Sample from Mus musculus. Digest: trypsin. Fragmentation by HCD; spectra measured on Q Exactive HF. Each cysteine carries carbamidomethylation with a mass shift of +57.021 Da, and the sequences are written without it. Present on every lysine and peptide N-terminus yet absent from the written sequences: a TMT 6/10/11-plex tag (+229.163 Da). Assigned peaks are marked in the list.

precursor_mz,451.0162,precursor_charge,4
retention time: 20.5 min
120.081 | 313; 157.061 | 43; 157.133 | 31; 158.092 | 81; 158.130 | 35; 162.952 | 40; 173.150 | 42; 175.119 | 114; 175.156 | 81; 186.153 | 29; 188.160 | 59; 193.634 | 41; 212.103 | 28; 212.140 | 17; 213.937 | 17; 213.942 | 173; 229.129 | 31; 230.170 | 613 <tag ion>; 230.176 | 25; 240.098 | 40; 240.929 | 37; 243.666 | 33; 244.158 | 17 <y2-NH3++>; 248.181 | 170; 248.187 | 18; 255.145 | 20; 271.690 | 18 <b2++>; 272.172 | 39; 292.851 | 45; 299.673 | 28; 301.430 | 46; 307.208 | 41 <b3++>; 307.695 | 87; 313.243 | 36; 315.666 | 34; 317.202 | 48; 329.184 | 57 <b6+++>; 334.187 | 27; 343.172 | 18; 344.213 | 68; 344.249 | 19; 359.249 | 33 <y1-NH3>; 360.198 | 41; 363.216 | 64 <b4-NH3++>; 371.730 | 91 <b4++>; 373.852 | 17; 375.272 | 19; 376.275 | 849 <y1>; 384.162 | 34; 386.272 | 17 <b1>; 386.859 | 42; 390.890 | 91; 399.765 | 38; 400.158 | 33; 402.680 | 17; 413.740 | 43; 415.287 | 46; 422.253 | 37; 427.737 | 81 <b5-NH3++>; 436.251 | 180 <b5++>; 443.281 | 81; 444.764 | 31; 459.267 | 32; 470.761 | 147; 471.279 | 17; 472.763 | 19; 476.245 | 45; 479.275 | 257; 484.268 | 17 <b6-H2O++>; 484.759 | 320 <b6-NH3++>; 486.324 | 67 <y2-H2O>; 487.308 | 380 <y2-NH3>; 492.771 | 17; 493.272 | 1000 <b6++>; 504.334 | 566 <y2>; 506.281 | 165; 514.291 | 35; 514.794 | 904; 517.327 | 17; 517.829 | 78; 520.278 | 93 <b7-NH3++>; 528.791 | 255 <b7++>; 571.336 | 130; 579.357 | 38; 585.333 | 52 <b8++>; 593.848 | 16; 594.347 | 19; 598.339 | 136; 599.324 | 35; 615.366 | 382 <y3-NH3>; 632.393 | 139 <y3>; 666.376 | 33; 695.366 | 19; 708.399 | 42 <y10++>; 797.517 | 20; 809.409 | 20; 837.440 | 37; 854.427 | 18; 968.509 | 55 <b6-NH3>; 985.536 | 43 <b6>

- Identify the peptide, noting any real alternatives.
  RRAEENALQQK - 0.99

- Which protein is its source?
  Desmoplakin (Dsp, E9Q557), residues 1280 to 1290.

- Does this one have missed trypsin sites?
  2, located after R1 and R2.

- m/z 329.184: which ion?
  mz=329.184; ion=b6+++; description=the first 6 residues (RRAEEN), charge 3+

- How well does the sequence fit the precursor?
  The deviation from the calculated m/z of 451.0166 is -0.8 ppm.